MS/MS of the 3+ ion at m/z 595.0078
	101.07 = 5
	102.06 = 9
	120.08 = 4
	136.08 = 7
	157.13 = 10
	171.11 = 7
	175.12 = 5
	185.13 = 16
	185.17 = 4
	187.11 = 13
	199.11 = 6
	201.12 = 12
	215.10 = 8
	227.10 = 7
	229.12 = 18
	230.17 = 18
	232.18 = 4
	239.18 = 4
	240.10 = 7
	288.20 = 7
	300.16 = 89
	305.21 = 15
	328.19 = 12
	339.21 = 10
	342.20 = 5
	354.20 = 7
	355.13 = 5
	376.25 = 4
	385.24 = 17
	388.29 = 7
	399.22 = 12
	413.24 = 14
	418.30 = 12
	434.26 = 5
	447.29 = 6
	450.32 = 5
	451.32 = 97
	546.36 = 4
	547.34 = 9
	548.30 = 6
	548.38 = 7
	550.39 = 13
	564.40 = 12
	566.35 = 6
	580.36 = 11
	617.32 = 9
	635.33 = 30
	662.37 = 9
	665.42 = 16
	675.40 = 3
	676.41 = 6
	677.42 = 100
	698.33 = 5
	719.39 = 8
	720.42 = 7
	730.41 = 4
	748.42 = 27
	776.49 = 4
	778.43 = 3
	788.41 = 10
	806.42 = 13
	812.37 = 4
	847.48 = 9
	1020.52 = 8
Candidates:
- (+304.21)-ENSLVEQDLK(+304.21) (confidence 0.99)
Monoisotopic mass: 1782.0020 Da
Mass error: -0.3 ppm
Explained intensity: 29%
Bonds covered: 7 of 9
Measured neutral mass: 1782.002 Da
Fragment assignments: Imm-Q = 101.07, Imm-E = 102.06, cleaved tag = 305.21, internal LVE = 342.20, b1 = 434.26, y1 = 451.32, b2 = 548.30, y2 = 564.40, b3-H2O = 617.32, b3 = 635.33, a4 = 720.42, b4-H2O = 730.41, b4 = 748.42, b5 = 847.48

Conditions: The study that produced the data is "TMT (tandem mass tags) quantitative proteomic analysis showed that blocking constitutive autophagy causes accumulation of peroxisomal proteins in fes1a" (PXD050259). The sample was taken from Arabidopsis thaliana. Recorded for this sample: material: seedlings; medium: MS solid medium. Proteins were cut into peptides with trypsin. Acquisition: HCD on Q Exactive HF.